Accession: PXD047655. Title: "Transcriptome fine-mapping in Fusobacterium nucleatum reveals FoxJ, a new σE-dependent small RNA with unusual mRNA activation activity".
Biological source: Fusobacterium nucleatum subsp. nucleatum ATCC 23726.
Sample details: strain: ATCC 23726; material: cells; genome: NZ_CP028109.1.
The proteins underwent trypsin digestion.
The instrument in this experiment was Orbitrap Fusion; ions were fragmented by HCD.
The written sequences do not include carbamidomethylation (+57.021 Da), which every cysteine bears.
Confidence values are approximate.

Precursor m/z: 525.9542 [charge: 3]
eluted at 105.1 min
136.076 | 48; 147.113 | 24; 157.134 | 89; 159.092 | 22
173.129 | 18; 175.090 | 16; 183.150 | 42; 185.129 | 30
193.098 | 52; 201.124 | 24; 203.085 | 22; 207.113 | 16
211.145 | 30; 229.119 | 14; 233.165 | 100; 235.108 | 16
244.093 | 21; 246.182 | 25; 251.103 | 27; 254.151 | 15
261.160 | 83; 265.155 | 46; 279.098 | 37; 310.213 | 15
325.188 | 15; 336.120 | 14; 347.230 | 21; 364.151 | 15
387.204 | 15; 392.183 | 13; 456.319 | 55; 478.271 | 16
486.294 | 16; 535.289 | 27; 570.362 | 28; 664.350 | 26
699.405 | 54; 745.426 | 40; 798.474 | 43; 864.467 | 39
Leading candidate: MALSFEVVENPIVK (firm)
Modified residues: none
Mass error: +1.9 ppm
Share of listed intensity explained: 25%
Cleavages seen: 7 of 13
Protein match: Outer membrane protein, OMP85 family (HMPREF0397_1768, D5REY3)
Residues: 186-199
Neutral mass: 1574.841 Da
Peak annotations:
m/z 147.113: y1
m/z 246.182: y2
m/z 456.319: y4
m/z 570.362: y5
m/z 699.405: y6
m/z 798.474: y7
m/z 203.085: b2
m/z 175.090: a2
m/z 310.213: int. PIV
m/z 325.188: int. NPI
m/z 364.151: int. SFE
Likely co-fragmented peptide: ALSLWMSIK (2+), giving b2 185.129, y3 347.230, y4 478.271, y5 664.350, y7 864.467